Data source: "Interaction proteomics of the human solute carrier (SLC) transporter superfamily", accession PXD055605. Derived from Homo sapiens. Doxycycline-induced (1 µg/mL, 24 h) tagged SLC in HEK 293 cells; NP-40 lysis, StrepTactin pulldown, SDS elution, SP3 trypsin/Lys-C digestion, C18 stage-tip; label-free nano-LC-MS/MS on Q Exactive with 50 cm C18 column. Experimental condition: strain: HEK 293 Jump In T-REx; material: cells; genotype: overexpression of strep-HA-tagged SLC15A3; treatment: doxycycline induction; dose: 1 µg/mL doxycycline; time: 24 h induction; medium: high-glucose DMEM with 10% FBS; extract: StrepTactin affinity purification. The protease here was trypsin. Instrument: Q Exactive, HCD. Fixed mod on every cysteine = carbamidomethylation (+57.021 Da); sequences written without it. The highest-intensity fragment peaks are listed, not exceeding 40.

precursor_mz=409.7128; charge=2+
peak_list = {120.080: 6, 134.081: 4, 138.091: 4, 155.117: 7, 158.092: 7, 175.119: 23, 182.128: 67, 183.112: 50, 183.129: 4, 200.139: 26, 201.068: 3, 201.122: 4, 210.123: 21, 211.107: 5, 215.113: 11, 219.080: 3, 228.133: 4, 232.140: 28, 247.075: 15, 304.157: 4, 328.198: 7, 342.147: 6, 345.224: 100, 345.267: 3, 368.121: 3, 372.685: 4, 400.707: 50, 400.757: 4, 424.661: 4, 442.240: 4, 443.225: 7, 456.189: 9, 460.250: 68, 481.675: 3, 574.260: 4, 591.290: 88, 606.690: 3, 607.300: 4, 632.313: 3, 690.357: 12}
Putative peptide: QVMDLGR 99%
Chemical formula: C33H59N11O11S
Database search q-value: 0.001
Source protein: Solute carrier family 15 member 3 (SLC15A3, Q8IY34)
Position in protein: 186-192
Protein's organism: Homo sapiens
Specificity: one end was not made by the enzyme
Peak annotations: 158.09 is y1-NH3; 175.12 is y1; 200.14 is a2; 210.12 is b2-H2O; 211.11 is b2-NH3; 215.11 is y2-NH3; 219.08 is internal MD-CO; 228.13 is b2; 232.14 is y2; 247.08 is internal MD; 328.20 is y3-NH3; 342.15 is b3-NH3; 345.22 is y3; 400.71 is parent-H2O^2; 442.24 is y4-H2O; 443.23 is y4-NH3; 456.19 is b4-H2O; 460.25 is y4; 574.26 is y5-NH3; 591.29 is y5; 690.36 is y6